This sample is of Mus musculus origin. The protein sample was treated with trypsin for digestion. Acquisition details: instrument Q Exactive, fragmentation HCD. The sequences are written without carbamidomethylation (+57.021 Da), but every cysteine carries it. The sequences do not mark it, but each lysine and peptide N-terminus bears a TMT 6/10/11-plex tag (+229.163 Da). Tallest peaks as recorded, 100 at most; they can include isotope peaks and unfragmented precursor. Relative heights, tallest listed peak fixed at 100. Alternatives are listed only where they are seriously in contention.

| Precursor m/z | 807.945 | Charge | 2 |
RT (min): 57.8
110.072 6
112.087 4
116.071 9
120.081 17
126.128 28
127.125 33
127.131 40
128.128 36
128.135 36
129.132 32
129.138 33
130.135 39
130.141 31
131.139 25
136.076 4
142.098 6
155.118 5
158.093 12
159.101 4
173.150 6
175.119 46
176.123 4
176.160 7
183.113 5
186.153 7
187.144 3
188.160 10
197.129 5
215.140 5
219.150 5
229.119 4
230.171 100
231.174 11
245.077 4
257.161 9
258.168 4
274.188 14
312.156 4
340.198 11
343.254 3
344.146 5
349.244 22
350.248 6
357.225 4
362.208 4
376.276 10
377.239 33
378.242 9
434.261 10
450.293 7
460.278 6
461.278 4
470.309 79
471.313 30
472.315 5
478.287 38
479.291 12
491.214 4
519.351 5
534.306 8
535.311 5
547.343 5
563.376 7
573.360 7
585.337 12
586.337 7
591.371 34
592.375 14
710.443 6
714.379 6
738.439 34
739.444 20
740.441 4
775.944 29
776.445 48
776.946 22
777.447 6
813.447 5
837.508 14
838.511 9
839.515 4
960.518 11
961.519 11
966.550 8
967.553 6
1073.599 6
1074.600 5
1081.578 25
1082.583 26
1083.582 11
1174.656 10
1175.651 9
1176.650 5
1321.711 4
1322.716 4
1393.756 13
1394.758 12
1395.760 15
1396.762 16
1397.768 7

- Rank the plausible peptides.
  FTIFVEDIM(ox)VR
P(correct): 99%

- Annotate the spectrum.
  tag ion = 230.17; y4-CH4SO = 470.31; p-CH4SO(2+) isotope = 776.45; y1 = 175.12; tag reporter = 127.13; tag reporter = 130.14; b2 = 478.29; tag reporter = 128.13; tag reporter = 128.14; b3 = 591.37; b4 = 738.44; tag reporter = 127.13; b1 = 377.24; tag reporter = 129.14; tag reporter = 129.13; tag reporter = 130.14; y4-CH4SO isotope = 471.31; p-CH4SO(2+) = 775.94; tag reporter = 126.13; b7 isotope = 1082.58; tag reporter = 131.14; b7 = 1081.58; a1 = 349.24; p-CH4SO(2+) 2nd isotope = 776.95; b4 isotope = 739.44; imm. F = 120.08; b5 = 837.51; b3 isotope = 592.38; y2 = 274.19; b2 isotope = 479.29; y1-NH3 = 158.09; y5-CH4SO = 585.34; b7 2nd isotope = 1083.58; tag ion isotope = 231.17; y8-CH4SO isotope = 961.52; y8-CH4SO = 960.52; y2-NH3 = 257.16; b5 isotope = 838.51; b1 isotope = 378.24; b6 = 966.55; y4 = 534.31; a3 = 563.38; y5-CH4SO isotope = 586.34; b3-H2O = 573.36; a2 = 450.29; b2-H2O = 460.28; b6 isotope = 967.55; a4 = 710.44; y6-CH4SO = 714.38; a1 isotope = 350.25; y9-CH4SO = 1073.60; p-CH4SO(2+) 3rd isotope = 777.45; y7-CH4SO = 813.45; y4-CH4SO 2nd isotope = 472.32; internal VED = 344.15; y4 isotope = 535.31; y9-CH4SO isotope = 1074.60; internal TIFV = 461.28; y1 isotope = 176.12; internal TIF = 362.21; imm. R-NH3 = 112.09; y3-CH4SO = 357.23; b5 2nd isotope = 839.52; b4 2nd isotope = 740.44; internal FVED = 491.21

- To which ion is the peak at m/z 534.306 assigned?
  The ion y4 accounts for m/z 534.306: the last 4 residues (IMVR), charge 1+.

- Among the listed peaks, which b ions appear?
  b1, b2, b3, b4, b5, b6 and b7.

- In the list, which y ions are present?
  y1, y2 and y4.